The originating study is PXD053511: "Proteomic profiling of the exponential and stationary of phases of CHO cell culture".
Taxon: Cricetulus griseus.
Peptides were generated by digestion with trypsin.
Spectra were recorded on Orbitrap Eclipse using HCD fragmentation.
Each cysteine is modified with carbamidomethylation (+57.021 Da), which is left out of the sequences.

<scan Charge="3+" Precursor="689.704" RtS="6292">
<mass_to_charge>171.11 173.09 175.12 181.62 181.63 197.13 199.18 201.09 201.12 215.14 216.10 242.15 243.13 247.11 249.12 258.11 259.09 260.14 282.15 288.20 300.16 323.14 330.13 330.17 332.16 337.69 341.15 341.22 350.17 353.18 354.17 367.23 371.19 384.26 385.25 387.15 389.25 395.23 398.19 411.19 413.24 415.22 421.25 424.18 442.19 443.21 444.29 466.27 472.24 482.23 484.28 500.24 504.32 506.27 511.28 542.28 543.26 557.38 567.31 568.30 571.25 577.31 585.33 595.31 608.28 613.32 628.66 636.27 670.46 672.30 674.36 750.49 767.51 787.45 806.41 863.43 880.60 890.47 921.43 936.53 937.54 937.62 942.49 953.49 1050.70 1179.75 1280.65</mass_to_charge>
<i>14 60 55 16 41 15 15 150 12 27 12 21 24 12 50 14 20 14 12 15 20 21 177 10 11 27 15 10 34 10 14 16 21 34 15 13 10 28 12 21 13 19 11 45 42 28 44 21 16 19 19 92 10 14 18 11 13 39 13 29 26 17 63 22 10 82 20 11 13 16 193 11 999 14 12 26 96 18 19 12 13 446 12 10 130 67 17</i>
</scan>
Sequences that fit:
* YTIQVLFASQEIPASPFR [good]
PTMs: none | Monoisotopic mass: 2066.0837 Da | Backbone bonds with an ion: 6 of 17 | Order not shown by the fragments: Y1-Q4, V5-A8, S9-E11, A14-F17
Matched peaks: 175.12 is y(1); 247.11 is b(2)-H2O; 337.69 is y(6)²⁺; 506.27 is b(4); 577.31 is y(5); 674.36 is y(6); 787.45 is y(7); 936.53 is b(8); 937.54 is b(8) M+1; 1280.65 is b(11)
Probably co-isolated: AEELGLPILGVLR (2+, m/z 690.42): 201.09 is b(2); 288.20 is y(2); 330.13 is b(3); 443.21 is b(4); 444.29 is y(4); 500.24 is b(5); 557.38 is y(5); 613.32 is b(6); 670.46 is y(6); 767.51 is y(7); 880.60 is y(8); 937.62 is y(9); 1050.70 is y(10); 1179.75 is y(11)